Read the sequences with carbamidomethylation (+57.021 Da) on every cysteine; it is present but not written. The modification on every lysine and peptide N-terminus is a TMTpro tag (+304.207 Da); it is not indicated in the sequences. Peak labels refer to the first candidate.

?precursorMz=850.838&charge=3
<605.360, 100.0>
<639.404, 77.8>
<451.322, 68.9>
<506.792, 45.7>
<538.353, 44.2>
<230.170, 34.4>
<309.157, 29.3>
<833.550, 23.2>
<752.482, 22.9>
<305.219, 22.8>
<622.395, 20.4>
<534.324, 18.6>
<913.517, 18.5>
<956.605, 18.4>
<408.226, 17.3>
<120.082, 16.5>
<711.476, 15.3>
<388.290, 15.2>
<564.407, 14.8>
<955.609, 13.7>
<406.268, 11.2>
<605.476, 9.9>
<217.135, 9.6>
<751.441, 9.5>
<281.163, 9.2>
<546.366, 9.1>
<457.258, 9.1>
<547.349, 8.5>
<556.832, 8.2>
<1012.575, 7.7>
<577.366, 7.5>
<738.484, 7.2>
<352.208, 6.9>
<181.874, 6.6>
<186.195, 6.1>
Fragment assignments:
mz,ion
605.36,b3
451.32,y1
309.16,int PPN
305.22,tag ion
534.32,b2
913.52,b6
408.23,int PPNV
120.08,imm F
711.48,y3
564.41,y2
406.27,b1
1012.58,b7
577.37,a3
Candidate sequences:
1. TQAPPNVVLGVTNPFFIK, probability 0.99
Modified residues: only the fixed ones
Formula: C108[13C]14H194N24[15N]4O30
Calculated monoisotopic mass: 2549.4867 Da
Bonds covered: 8 of 17
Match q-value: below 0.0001
Species: Mus musculus
Precursor neutral mass: 2549.492 Da

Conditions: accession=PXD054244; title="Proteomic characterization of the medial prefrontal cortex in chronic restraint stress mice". Sampled organism(s): Mus musculus. Conditions of this sample: material: medial prefrontal cortex. For digestion, trypsin was used. Instrument for these spectra: Orbitrap Fusion Lumos.